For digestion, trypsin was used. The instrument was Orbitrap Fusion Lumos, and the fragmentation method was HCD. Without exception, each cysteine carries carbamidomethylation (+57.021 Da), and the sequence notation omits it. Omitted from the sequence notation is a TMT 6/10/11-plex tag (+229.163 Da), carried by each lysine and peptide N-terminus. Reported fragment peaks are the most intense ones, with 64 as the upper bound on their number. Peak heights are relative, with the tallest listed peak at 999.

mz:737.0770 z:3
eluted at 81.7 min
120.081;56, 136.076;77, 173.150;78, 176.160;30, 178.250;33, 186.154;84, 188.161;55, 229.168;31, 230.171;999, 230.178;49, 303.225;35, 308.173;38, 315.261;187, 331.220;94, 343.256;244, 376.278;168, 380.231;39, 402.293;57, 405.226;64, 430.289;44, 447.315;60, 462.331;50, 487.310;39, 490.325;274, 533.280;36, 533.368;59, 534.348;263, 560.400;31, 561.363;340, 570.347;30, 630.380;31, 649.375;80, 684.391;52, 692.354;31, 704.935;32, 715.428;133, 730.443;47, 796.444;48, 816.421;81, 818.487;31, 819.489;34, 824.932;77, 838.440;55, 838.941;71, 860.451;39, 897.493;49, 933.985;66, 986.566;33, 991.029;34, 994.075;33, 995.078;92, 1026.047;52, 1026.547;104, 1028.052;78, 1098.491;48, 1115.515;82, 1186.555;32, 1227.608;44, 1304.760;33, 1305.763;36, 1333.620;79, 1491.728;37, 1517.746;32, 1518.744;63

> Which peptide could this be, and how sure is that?
IFAPPARSGGETFDGTK (confidence 0.99)

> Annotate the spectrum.
intact tag (230.171) | b3 (561.363) | b2 (490.325) | y3 (534.348) | b1 (343.256) | a1 (315.261) | y1 (376.278) | y14-NH3(2+) (816.421) | y4 (649.375) | y14(2+) (824.932) | b14(2+) isotope (838.941) | y16(2+) (933.985) | a3 (533.368) | immonium F (120.081) | b14(2+) (838.440) | a2 (462.331) | y6 (897.493) | y5 (796.444) | y10 (1227.608) | y15(2+) (860.451) | y8-H2O(2+) (533.280) | y11(2+) (692.354)

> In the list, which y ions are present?
y1, y3, y4, y5, y6, y10, y11, y14, y15 and y16.